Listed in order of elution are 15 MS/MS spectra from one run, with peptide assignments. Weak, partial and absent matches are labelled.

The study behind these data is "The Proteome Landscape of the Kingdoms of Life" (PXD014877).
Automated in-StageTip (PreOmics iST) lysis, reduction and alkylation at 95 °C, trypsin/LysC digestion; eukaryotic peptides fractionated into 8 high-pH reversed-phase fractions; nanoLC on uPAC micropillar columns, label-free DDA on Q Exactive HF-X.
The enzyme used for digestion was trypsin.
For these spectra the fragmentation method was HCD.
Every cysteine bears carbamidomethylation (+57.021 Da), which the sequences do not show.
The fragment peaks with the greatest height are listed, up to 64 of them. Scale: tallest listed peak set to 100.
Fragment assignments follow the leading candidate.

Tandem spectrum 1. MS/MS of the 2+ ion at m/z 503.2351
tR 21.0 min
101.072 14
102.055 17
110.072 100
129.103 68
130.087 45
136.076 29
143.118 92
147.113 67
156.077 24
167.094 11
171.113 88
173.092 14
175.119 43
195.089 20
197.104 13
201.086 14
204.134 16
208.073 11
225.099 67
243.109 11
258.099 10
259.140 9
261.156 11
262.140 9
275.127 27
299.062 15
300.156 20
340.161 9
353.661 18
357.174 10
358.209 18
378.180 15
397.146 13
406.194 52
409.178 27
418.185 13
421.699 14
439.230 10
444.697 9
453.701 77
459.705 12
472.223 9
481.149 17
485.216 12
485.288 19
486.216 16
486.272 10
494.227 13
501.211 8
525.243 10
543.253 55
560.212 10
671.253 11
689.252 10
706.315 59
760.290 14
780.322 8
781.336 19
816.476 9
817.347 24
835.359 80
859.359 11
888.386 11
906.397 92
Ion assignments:
y1 +K: 147.113
y2 +D: 262.140
y4 +GS: 406.194
y5 +H: 543.253
y6 +Y: 706.315
y6^2: 353.661
y7 +E: 835.359
y7^2: 418.185
y8 +A: 906.397
y8^2: 453.701
b2 +VA: 171.113
b3 +E: 300.156
b8: 859.359
y1-H2O: 129.103
y1-NH3: 130.087
y4-NH3^2: 195.089
y5-H2O: 525.243
y7-H2O: 817.347
y7-H2O^2: 409.178
y8-H2O: 888.386
y8-H2O^2: 444.697
a2: 143.118
prec-H2O^2: 494.227
int(AE-CO): 173.092
int(AE): 201.086
int(HGSD): 397.146
int(AEYH): 501.211
imm(E): 102.055
imm(H): 110.072
imm(Y): 136.076
Best match: VAEYHGSDK [99%]
Theoretical neutral mass: 1004.4563 Da; Precursor mass error: -0.7 ppm; Backbone bonds with an ion: 7 of 8

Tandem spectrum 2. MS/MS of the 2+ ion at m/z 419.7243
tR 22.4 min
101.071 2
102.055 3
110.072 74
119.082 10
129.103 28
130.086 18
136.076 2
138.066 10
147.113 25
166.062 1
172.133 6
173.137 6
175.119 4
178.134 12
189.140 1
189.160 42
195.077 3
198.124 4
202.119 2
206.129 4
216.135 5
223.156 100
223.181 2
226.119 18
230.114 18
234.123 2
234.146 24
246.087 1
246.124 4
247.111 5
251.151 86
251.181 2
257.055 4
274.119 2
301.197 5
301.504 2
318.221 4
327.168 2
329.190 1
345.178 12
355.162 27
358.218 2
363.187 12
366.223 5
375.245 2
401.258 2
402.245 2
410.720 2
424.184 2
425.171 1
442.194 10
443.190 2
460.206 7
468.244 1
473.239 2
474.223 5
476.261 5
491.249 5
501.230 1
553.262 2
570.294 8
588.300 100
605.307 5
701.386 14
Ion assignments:
y1 +K: 147.113
y2 +S: 234.146
y3 +E: 363.187
y4 +Q: 491.249
y4^2: 246.124
y5 +P: 588.300
y6 +L: 701.386
b2 +HL: 251.151
b4 +PQ: 476.261
b5 +E: 605.307
y1-H2O: 129.103
y1-NH3: 130.086
y2-H2O: 216.135
y3-H2O: 345.178
y4-H2O: 473.239
y4-NH3: 474.223
y5-H2O: 570.294
a2: 223.156
prec-H2O^2: 410.720
int(PQ-CO): 198.124
int(PQ): 226.119
int(PQE): 355.162
int(PQES): 442.194
int(LPQE): 468.244
imm(Q): 101.071
imm(E): 102.055
imm(H): 110.072
Best match: HLPQESK [99%]
Theoretical neutral mass: 837.4345 Da; Precursor mass error: -0.5 ppm; Backbone bonds with an ion: 6 of 6

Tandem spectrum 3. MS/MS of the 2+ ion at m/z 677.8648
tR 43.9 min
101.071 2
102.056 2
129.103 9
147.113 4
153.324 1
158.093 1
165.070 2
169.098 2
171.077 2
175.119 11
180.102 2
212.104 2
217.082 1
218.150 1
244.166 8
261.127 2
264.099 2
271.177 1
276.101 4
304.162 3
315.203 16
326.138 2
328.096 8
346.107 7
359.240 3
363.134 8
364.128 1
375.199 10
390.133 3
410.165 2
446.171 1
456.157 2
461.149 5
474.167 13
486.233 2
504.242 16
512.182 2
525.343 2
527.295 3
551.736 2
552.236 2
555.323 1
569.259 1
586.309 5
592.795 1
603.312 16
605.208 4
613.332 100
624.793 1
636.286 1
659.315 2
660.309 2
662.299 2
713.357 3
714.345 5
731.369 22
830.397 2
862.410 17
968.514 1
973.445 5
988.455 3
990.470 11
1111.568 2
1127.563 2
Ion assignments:
y1 +K: 147.113
y2 +P: 244.166
y3 +A: 315.203
y5 +PI: 525.343
y10: 1127.563
b7: 830.397
b10 +PIA: 1111.568
y1-H2O: 129.103
imm(E): 102.056
Best match: KVENTEEPIAPK [90%]
Theoretical neutral mass: 1353.7140 Da; Precursor mass error: +0.8 ppm; Backbone bonds with an ion: 5 of 11; Taxon: Gallus gallus
Apparently also in the isolation window: ESM[Oxidation]QMQVEAER (2+, m/z 677.29): y1 175.119, b2 217.082, y2 304.162, y3 375.199, y4 504.242, y5 603.312, y6 731.369, y7 862.410, y8 990.470

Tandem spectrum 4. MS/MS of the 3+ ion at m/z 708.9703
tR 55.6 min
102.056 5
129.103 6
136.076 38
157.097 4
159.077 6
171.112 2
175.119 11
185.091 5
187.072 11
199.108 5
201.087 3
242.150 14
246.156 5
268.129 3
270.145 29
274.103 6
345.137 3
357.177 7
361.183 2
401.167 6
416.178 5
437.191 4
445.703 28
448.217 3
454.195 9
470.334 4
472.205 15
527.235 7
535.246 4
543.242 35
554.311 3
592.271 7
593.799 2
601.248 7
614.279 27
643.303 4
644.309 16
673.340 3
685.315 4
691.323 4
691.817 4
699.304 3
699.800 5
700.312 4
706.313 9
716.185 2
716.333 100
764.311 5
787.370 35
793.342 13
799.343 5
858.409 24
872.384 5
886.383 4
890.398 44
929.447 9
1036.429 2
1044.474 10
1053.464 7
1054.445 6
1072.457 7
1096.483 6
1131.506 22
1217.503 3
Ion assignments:
y1 +R: 175.119
y3 +AD: 361.183
y4 +S: 448.217
y5 +S: 535.246
y5^2: 268.129
y6 +G: 592.271
y7 +N: 706.313
y8 +S: 793.342
y9 +P: 890.398
y9^2: 445.703
y10 +Y: 1053.464
y10^2: 527.235
b2 +DA: 187.072
b3 +S: 274.103
b5 +PT: 472.205
b11: 1072.457
y9-H2O: 872.384
y9-NH3^2: 437.191
y10-NH3: 1036.429
b5-H2O: 454.195
b11-H2O: 1054.445
b12-H2O: 1217.503
a2: 159.077
int(ASPT): 357.177
int(PSTD): 401.167
int(PSTDAE): 601.248
imm(E): 102.056
imm(Y): 136.076
Best match: DASPTPSTDAEYPSNGSSADR [99%]
Theoretical neutral mass: 2123.8879 Da; Precursor mass error: +0.5 ppm; Backbone bonds with an ion: 12 of 20; Taxon: Gallus gallus

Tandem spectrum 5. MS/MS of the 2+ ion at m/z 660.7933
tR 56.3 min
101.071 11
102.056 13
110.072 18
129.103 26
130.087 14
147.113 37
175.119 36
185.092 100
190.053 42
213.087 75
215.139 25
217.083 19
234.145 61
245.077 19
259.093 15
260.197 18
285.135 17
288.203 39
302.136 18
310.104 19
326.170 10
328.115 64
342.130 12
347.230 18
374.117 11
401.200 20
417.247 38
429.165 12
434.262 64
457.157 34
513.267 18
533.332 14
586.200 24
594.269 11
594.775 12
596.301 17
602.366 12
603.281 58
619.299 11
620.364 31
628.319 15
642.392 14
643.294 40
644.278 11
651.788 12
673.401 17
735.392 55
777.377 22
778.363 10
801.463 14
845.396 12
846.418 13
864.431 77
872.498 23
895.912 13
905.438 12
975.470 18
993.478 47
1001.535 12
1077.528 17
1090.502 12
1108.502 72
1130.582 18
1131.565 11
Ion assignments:
y1 +K: 147.113
y2 +S: 234.145
y3 +L: 347.230
y4 +S: 434.262
y5 +V: 533.332
y6 +S: 620.364
y7 +D: 735.392
y8 +E: 864.431
y9 +E: 993.478
y10 +D: 1108.502
y11^2 +P: 603.281
b2 +DP: 213.087
b3 +D: 328.115
b4 +E: 457.157
b5 +E: 586.200
y1-H2O: 129.103
y1-NH3: 130.087
y8-H2O: 846.418
y9-H2O: 975.470
y10-H2O: 1090.502
b3-H2O: 310.104
a2: 185.092
a4: 429.165
prec-H2O^2: 651.788
int(DE-CO): 217.083
int(DE): 245.077
int(EE): 259.093
int(DSV): 302.136
int(PDE): 342.130
imm(E): 102.056
Best match: DPDEEDSVSLSK [99%]
Theoretical neutral mass: 1319.5729 Da; Precursor mass error: -0.6 ppm; Backbone bonds with an ion: 11 of 11; Taxon: Gallus gallus

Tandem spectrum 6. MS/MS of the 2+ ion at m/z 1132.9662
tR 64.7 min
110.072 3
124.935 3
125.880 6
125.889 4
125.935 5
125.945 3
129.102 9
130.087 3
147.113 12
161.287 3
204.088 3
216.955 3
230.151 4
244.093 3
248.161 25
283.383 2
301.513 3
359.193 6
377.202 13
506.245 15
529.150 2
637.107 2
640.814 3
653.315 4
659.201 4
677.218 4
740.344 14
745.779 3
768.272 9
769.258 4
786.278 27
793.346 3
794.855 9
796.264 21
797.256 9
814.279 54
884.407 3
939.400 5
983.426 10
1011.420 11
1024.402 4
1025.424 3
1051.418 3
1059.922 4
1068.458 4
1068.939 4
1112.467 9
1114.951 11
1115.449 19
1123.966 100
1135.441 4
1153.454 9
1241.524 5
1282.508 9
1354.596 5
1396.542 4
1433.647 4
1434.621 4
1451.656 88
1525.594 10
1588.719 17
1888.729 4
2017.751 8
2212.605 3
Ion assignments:
y1 +K: 147.113
y2 +T: 248.161
y3 +E: 377.202
y4 +E: 506.245
y5 +F: 653.315
y6 +S: 740.344
y8 +NE: 983.426
y9 +E: 1112.467
y10 +E: 1241.524
y11 +L: 1354.596
y12 +P: 1451.656
y13 +H: 1588.719
y13^2: 794.855
y15^2 +CE: 939.400
y17^2 +GS: 1011.420
y18^2 +N: 1068.458
b2 +EN: 244.093
b6: 677.218
b7 +H: 814.279
b9 +PL: 1024.402
b10 +E: 1153.454
b11 +E: 1282.508
b12 +N: 1396.542
b13 +E: 1525.594
b16 +SFE: 1888.729
b17 +E: 2017.751
b18^2 +T: 1059.922
y1-H2O: 129.102
y1-NH3: 130.087
y2-H2O: 230.151
y3-H2O: 359.193
y12-H2O: 1433.647
y12-NH3: 1434.621
b6-H2O: 659.201
b7-H2O: 796.264
b7-NH3: 797.256
b10-H2O: 1135.441
a7: 786.278
prec-H2O^2: 1123.966
imm(H): 110.072
Best match: ENGSCEHPLEENESFEETK [99%]
Theoretical neutral mass: 2263.9175 Da; Precursor mass error: +0.1 ppm; Backbone bonds with an ion: 16 of 18; Taxon: Gallus gallus

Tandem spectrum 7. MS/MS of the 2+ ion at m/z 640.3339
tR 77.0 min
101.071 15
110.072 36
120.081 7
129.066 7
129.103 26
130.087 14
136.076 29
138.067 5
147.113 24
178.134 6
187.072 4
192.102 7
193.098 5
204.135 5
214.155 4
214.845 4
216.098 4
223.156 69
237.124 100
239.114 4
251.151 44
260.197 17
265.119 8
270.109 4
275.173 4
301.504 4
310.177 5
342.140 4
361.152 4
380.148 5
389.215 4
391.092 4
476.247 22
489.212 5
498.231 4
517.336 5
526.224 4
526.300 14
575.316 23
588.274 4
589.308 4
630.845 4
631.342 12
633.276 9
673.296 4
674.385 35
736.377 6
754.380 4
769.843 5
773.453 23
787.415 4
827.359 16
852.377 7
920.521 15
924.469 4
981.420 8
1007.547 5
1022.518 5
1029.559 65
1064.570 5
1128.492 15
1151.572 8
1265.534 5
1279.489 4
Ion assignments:
y1 +K: 147.113
y2 +G: 204.135
y3 +A: 275.173
y4 +N: 389.215
y5 +S: 476.247
y6 +V: 575.316
y7 +V: 674.385
y8 +V: 773.453
y9 +F: 920.521
y10 +S: 1007.547
y11 +G: 1064.570
b2 +GA: 129.066
b3 +S: 216.098
y1-H2O: 129.103
y1-NH3: 130.087
b5-H2O: 342.140
b6-H2O: 489.212
b7-H2O: 588.274
a2: 101.071
imm(F): 120.081
Best match: GASGSFVVVSNAGK [99%]
Theoretical neutral mass: 1278.6568 Da; Precursor mass error: -2.8 ppm; Backbone bonds with an ion: 12 of 13; Taxon: Gallus gallus
Apparently also in the isolation window: TYDATTHFETTCDDIK (3+, m/z 639.94): y2 260.197, b2 265.119, b3 380.148, y7 852.377, y8 981.420, y9 1128.492

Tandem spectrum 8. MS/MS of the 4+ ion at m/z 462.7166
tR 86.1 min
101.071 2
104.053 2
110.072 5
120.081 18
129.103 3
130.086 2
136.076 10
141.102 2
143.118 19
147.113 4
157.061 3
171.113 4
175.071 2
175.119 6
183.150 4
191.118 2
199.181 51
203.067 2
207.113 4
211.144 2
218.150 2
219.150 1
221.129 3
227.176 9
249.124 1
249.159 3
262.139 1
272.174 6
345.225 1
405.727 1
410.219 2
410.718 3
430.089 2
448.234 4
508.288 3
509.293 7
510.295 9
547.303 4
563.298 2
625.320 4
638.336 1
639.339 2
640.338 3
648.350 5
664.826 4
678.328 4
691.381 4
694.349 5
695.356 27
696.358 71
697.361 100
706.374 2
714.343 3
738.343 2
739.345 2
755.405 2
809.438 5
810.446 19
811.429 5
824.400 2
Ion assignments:
y1 +K: 147.113
y6: 755.405
y11^2: 664.826
y12^2 +M[Oxidation]: 738.343
b2 +GI: 171.113
y1-H2O: 129.103
y1-NH3: 130.086
y4-NH3: 508.288
a2: 143.118
imm(Q): 101.071
imm(M): 104.053
imm(H): 110.072
imm(F): 120.081
Best match: GISDM[Oxidation]GFTHMTEIQHK [75%]; else GISDMGFTHM[Oxidation]TEIQHK [10%]
Positional isomers that this scan does not fully resolve.
Taxon: Gallus gallus

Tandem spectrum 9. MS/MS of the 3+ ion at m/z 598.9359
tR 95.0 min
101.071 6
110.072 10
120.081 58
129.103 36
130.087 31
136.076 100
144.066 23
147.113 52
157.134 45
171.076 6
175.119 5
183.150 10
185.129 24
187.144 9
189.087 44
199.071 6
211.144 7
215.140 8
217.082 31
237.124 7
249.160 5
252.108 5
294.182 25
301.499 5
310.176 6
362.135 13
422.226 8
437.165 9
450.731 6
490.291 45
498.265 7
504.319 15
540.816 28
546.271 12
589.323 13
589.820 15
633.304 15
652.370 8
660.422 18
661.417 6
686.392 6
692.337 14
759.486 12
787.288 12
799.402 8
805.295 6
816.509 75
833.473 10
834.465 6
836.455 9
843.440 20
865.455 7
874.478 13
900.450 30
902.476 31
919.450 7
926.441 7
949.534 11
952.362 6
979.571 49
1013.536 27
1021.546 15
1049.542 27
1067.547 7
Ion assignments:
y1 +K: 147.113
y5: 546.271
y6 +S: 633.304
y8 +PL: 843.440
y8^2: 422.226
b2 +HN: 252.108
b6: 805.295
b7 +F: 952.362
y1-H2O: 129.103
y1-NH3: 130.087
b6-H2O: 787.288
imm(H): 110.072
imm(F): 120.081
imm(Y): 136.076
Best match: HNYCETFPLSPAACK [90%]
Theoretical neutral mass: 1793.7865 Da; Precursor mass error: -0.4 ppm; Backbone bonds with an ion: 6 of 14; Taxon: Gallus gallus
Apparently also in the isolation window: DTYGVRPLFK (2+, m/z 598.33): b2 217.082, y2 294.182, b4 437.165, y4 504.319, y5 660.422, b6 692.337, y6 759.486, y7 816.509, b8 902.476, y8 979.571, b9 1049.542

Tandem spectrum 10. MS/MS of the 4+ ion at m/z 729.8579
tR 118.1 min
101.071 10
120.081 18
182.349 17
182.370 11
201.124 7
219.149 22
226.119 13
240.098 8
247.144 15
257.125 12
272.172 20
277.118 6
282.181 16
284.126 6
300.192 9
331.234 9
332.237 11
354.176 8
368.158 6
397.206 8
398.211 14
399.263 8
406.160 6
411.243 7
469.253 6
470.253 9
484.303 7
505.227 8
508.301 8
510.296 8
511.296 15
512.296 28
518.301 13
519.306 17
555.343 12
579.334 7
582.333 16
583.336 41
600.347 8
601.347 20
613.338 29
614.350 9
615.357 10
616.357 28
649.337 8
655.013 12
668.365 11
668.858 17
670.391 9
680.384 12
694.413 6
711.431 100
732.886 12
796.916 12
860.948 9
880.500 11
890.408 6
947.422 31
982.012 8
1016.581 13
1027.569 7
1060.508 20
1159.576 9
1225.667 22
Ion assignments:
y2 +PR: 272.172
y4 +HV: 508.301
y5 +A: 579.334
y6 +T: 680.384
y8 +SL: 880.500
y9 +F: 1027.569
y11 +PT: 1225.667
y11^2: 613.338
y17^2: 982.012
y17^3: 655.013
b2 +VF: 247.144
b4 +EE: 505.227
y12-H2O^2: 668.365
y12-NH3^2: 668.858
y13-NH3^2: 732.886
y14-NH3^2: 796.916
y15-NH3^2: 860.948
a2: 219.149
int(PQQ): 354.176
int(FEE): 406.160
imm(Q): 101.071
imm(F): 120.081
Best match: VFEESTSSSPQQQQQPTFSLTAHVPR [90%]
Theoretical neutral mass: 2915.4050 Da; Precursor mass error: -0.8 ppm; Backbone bonds with an ion: 10 of 25; Taxon: Gallus gallus
Apparently also in the isolation window: VTVVLGAQWGDEGK (2+, m/z 729.88): b2 201.124, b3 300.192, b4 399.263, y9 947.422, y10 1060.508, y11 1159.576

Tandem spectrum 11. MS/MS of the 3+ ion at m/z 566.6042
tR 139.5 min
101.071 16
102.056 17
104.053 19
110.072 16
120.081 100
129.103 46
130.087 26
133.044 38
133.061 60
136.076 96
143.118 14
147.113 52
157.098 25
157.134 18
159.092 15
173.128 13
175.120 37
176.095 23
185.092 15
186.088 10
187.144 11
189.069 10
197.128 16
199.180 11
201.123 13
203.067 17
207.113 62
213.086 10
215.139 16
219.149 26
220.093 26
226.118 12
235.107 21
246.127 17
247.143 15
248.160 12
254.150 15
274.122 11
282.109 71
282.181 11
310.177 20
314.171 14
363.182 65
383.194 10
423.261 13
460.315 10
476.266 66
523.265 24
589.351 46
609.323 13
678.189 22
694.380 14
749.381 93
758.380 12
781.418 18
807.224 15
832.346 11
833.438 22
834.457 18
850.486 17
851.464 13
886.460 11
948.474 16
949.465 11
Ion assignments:
y1 +R: 175.120
y3 +GM: 363.182
y4 +L: 476.266
y5 +L: 589.351
y6 +C: 749.381
b2 +VF: 247.143
b8-H2O: 832.346
a2: 219.149
imm(M): 104.053
imm(F): 120.081
imm(C(cam)): 133.044
Best match: VFANTDDSVCLLGMR [90%]
Theoretical neutral mass: 1696.7913 Da; Precursor mass error: -0.3 ppm; Backbone bonds with an ion: 6 of 14; Taxon: Gallus gallus

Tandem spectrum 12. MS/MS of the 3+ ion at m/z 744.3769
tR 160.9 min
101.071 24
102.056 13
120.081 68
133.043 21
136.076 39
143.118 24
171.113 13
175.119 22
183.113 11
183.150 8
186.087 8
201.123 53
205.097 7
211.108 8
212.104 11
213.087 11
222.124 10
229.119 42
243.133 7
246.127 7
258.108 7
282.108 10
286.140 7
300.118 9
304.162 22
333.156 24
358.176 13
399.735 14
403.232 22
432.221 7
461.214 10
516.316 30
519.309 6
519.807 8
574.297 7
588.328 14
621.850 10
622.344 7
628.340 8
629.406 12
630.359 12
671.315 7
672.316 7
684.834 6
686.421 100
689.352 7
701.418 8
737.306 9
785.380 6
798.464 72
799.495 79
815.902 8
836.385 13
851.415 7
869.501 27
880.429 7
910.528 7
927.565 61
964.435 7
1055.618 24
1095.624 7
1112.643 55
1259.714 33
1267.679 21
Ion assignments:
y1 +R: 175.119
y4 +WNL: 588.328
y5 +I: 701.418
y6 +P: 798.464
y6^2: 399.735
y7 +A: 869.501
y11: 1267.679
b2 +AV: 171.113
b3 +D: 286.140
b7: 737.306
b8 +V: 836.385
b9 +Q: 964.435
a2: 143.118
int(PDS-H2O): 282.108
int(PDS): 300.118
imm(Q): 101.071
imm(Y): 136.076
Best match: AVDSSYNVQPDSVAPIWNLR [99%]
Theoretical neutral mass: 2230.1018 Da; Precursor mass error: +3.1 ppm; Backbone bonds with an ion: 10 of 19; Taxon: Gallus gallus

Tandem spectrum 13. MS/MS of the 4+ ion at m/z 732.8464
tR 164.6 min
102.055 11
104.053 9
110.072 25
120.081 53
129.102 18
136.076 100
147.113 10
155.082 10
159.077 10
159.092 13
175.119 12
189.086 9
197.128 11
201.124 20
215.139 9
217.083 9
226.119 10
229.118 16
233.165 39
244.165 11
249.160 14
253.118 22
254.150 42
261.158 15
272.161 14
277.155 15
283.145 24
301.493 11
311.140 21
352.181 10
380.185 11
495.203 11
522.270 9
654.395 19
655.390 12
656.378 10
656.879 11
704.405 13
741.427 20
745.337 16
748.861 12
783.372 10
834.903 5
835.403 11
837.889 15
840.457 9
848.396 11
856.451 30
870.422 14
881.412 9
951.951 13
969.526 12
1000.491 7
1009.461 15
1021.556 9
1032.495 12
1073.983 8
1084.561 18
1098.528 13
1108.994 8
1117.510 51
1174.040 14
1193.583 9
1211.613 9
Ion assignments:
y1 +K: 147.113
y2 +N: 261.158
y7: 840.457
y12^2: 748.861
y14^2 +TA: 834.903
y15^2 +A: 870.422
y16^2 +Y: 951.951
y17^2 +D: 1009.461
y18^2 +E: 1073.983
y19^2 +S: 1117.510
y19^3: 745.337
y20^2 +I: 1174.040
b2 +GT: 159.077
b3 +L: 272.161
y1-H2O: 129.102
y19-NH3^2: 1108.994
b3-H2O: 254.150
a3: 244.165
int(SE-CO): 189.086
int(TL-H2O): 197.128
int(IS): 201.124
int(TL): 215.139
int(SE): 217.083
int(LY-CO): 249.160
int(LY): 277.155
int(YF-CO): 283.145
int(YF): 311.140
imm(E): 102.055
imm(H): 110.072
imm(F): 120.081
imm(Y): 136.076
Best match: GTLYFISEDYATAHEDFQHSLELNK [99%]
Theoretical neutral mass: 2927.3614 Da; Precursor mass error: -1.7 ppm; Backbone bonds with an ion: 13 of 24; Taxon: Gallus gallus

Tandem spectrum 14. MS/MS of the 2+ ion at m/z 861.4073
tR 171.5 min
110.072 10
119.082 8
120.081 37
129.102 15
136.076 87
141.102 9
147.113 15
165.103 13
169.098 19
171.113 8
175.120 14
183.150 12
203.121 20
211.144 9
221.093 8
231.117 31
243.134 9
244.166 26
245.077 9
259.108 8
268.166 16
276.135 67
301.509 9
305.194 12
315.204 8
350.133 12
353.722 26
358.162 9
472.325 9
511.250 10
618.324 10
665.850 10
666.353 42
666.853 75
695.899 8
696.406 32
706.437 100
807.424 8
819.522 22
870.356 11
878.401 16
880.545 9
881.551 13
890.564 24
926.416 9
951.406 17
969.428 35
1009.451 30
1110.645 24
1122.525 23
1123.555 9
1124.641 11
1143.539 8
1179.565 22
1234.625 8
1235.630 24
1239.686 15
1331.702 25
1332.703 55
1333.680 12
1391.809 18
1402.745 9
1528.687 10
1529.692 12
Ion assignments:
y1 +R: 175.120
y7: 878.401
y8 +M: 1009.451
y9 +I: 1122.525
y10 +L: 1235.630
b2 +ED: 245.077
b3 +L: 358.162
b13-H2O: 1529.692
Best match: EDLELIMNEMEISR [90%]
Theoretical neutral mass: 1720.8012 Da; Precursor mass error: -0.7 ppm; Backbone bonds with an ion: 7 of 13; Taxon: Gallus gallus

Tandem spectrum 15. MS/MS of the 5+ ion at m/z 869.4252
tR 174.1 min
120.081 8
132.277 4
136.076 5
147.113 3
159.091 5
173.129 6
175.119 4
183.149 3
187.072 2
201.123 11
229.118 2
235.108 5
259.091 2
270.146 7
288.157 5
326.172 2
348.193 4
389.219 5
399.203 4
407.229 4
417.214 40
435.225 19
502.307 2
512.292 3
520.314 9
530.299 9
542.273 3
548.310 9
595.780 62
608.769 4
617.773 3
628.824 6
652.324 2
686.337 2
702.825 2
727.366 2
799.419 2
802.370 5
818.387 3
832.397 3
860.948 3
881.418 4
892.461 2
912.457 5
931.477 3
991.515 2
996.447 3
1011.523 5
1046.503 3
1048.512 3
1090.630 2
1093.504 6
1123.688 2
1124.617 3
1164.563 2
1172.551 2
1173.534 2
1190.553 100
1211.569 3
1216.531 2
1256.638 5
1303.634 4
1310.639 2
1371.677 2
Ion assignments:
y1 +R: 175.119
y8: 931.477
y9 +D: 1046.503
y11 +PI: 1256.638
y11^2: 628.824
y12 +D: 1371.677
y12^2: 686.337
y14^2 +II: 799.419
y15^2 +W: 892.461
y17^2 +PT: 991.515
b7: 832.397
b11^2: 617.773
b13^2 +VA: 702.825
b11-H2O: 1216.531
b11-H2O^2: 608.769
b23-H2O^2: 1172.551
imm(F): 120.081
imm(Y): 136.076
imm(W): 159.091
Best match: YPSHSFIGEESVAAGEGSILTDNPTWIIDPIDGTTNFVHR [90%]
Theoretical neutral mass: 4342.0818 Da; Precursor mass error: +1.8 ppm; Backbone bonds with an ion: 11 of 39; Taxon: Gallus gallus